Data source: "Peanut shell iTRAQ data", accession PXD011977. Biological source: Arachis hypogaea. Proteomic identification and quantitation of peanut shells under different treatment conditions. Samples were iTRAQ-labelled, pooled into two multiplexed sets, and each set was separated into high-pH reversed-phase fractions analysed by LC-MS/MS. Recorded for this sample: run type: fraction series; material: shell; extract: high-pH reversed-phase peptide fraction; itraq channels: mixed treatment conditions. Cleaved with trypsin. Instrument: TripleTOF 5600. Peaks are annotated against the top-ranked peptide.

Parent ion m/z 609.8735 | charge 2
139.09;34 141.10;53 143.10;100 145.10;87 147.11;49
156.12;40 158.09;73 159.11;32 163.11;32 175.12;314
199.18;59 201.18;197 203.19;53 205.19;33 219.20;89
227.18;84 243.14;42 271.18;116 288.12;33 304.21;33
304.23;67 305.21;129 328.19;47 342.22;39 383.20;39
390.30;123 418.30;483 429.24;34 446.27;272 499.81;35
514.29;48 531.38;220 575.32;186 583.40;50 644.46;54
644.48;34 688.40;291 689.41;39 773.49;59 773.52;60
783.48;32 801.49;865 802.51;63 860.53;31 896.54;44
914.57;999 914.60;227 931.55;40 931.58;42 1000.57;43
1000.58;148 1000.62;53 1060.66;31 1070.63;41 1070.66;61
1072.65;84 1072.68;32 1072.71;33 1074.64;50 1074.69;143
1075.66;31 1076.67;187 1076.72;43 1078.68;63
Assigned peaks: 175.12 [y1], 446.27 [y4], 575.32 [y5], 688.40 [y6], 801.49 [y7], 418.30 [b1], 531.38 [b2], 644.46 [b3], 773.52 [b4], 860.53 [b5], 931.58 [b6], 158.09 [y1-NH3], 271.18 [y2-NH3], 342.22 [y3-NH3], 429.24 [y4-NH3], 783.48 [y7-H2O], 390.30 [a1], 243.14 [internal LE]
Likeliest peptide: (itraq8)-ILLESALR, 0.50; (itraq8)-ILLESAIR, 0.50
Mass alone cannot separate the I and L versions.
Precursor neutral mass: 1217.732 Da